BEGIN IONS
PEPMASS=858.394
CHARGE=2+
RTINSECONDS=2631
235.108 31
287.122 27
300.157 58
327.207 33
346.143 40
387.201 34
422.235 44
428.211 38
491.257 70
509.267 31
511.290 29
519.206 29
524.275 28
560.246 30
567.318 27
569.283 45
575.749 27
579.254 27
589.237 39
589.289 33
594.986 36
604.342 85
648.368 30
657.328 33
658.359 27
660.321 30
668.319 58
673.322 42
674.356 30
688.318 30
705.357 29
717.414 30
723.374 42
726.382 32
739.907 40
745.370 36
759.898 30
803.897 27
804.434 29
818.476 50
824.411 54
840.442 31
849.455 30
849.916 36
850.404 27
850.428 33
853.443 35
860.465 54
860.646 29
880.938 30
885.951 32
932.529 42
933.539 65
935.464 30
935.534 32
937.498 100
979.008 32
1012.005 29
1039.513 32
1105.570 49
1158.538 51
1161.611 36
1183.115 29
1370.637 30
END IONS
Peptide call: DMVAEMDAFNAVFQK - 0.90
Formula: C75H114N18O24S2
Theoretical neutral mass: 1714.7695 Da
Intensity explained: 8%
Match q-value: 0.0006
Peak annotations: 422.235 (y3), 346.143 (b3), 853.443 (y7), 1039.513 (y9), 1370.637 (y12)

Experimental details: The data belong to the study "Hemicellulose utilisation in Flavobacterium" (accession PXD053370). The biological material was derived from Flavobacterium sp. F52. Sample details: material: whole cells; medium: minimal A medium with glucose. Proteolytic enzyme: trypsin. The mass spectrometer used for acquisition was Orbitrap Fusion.